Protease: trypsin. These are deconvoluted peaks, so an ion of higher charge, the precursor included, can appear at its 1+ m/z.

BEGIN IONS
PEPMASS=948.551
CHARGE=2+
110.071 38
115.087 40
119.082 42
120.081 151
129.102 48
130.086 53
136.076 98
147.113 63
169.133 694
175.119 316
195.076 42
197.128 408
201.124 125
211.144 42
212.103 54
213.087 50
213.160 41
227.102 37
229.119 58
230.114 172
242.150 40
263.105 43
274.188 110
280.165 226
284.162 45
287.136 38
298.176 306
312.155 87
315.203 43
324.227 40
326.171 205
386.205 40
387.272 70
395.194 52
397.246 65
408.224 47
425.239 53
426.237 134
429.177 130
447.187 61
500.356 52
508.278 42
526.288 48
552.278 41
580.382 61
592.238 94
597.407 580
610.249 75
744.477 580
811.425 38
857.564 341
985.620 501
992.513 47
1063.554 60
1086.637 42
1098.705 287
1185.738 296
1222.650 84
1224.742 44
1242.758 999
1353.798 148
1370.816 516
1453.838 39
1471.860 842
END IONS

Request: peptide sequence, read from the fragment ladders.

The precursor at m/z 948.551, charge 2+, has a neutral mass of 1895.087 Da.

y ions, from the C-terminus, starting at water plus a proton (19.018):
y1 175.119: +156.101 = R
y2 274.188: +99.069 = V
y3 387.272: +113.084 = L/I
y4 500.356: +113.084 = L/I
y5 597.407: +97.051 = P
y6 744.477: +147.070 = F
y7 857.564: +113.087 = L/I
y8 985.620: +128.056 = Q
y9 1098.705: +113.085 = L/I
y10 1185.738: +87.033 = S
y11 1242.758: +57.020 = G
y12 1370.816: +128.058 = Q
y13 1471.860: +101.044 = T
Between the last y ion and the whole peptide (MH+): 424.23 = a stretch of undetermined residues

Stepping through the b ions from the N-terminus, beginning from a proton (1.007):
b2 229.119: +228.112 = a mass that would fit D + L/I, or E + V, or M + P
b3 326.171: +97.052 = P
b4 425.239: +99.068 = V
b5 526.288: +101.049 = T

Together the steps give [228.112 Da]PVTQGSLQLFPLLVR, with each open stretch written as its mass. Leu and Ile weigh the same, so both are written L.

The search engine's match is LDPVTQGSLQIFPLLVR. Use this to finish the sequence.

The gap of 228.112 is LD, calculated 228.111.
Total: 1895.088 Da calculated, 1895.087 Da from the precursor.

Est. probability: 99%
Annotated peaks:
ion	m/z
y1	175.119
y2	274.188
y3	387.272
y4	500.356
y5	597.407
y6	744.477
y7	857.564
y8	985.620
y9	1098.705
y10	1185.738
y11	1242.758
y12	1370.816
y13	1471.860
b2	229.119
b3	326.171
b4	425.239
b5	526.288
y5-NH3	580.382
y11-H2O	1224.742
y12-NH3	1353.798
b5-H2O	508.278
a2	201.124
a3	298.176
a4	397.246
internal PV-CO	169.133
internal PV	197.128
internal PL	211.144
internal TQ-H2O	212.103
internal DP	213.087
internal LV	213.160
internal TQ	230.114
internal LQ	242.150
internal TQG	287.136
internal DPV	312.155
internal PLL	324.227
internal VTQG	386.205
internal PVTQ	426.237
imm. F	120.081